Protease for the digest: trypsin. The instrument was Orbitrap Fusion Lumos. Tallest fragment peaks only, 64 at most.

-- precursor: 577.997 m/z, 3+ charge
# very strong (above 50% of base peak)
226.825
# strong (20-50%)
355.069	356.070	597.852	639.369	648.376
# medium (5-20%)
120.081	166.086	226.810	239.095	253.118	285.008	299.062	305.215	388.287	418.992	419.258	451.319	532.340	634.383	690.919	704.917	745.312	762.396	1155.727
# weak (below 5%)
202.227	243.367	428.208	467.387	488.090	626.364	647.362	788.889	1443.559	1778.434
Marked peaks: 120.081 is Imm-F, 166.086 is y1, 253.118 is y2, 305.215 is intact tag, 419.258 is b1, 532.340 is b2, 597.852 is b5++, 639.369 is b6-H2O++, 647.362 is b3, 648.376 is b6++, 704.917 is b7++, 762.396 is b4
ID: (tmtpro)-NLDDK(tmtpro)TIASF
Estimated confidence: confident
Also possible: none
Mods: a TMTpro tag on the N-terminus and a TMTpro tag on K5; Monoisotopic mass: 1730.9700 Da; Cleavages seen: 9 of 9; Observed mass: 1730.969 Da; Termini: one end was not made by the enzyme; Residues the ladder does not order: none